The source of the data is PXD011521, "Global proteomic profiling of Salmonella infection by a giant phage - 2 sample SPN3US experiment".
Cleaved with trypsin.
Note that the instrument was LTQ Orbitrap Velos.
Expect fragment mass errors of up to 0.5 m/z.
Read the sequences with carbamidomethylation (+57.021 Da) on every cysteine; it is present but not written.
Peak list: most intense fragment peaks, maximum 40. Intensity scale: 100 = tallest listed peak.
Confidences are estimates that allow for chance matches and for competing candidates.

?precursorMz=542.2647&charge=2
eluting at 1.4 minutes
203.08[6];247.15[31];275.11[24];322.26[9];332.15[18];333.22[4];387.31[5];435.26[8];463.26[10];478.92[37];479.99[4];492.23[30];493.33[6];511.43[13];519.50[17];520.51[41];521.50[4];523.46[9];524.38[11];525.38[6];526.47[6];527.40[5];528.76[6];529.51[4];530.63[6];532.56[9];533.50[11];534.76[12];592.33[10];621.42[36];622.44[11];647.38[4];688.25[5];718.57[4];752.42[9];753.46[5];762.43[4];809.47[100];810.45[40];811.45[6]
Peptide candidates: {"[+26.0157]-TFGMEGLFR": "good"}
PTMs: an acetaldehyde adduct on the N-terminus | Calculated monoisotopic mass: 1082.5219 Da | Error: -6.5 ppm | Intensity explained: 68% | Bond coverage: 7 of 8 | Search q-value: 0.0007 | Precursor neutral mass: 1082.515 Da | Order not shown by the fragments: F8-R9
Peak annotations:
247.15 → a2
275.11 → b2
322.26 → y2
332.15 → b3
435.26 → y3
463.26 → b4
478.92 → y8^2+
492.23 → y4
493.33 → y4 M+1
533.50 → precursor-H2O^2+
592.33 → b5
621.42 → y5
622.44 → y5 M+1
752.42 → y6
753.46 → y6 M+1
762.43 → b7
809.47 → y7
810.45 → y7 M+1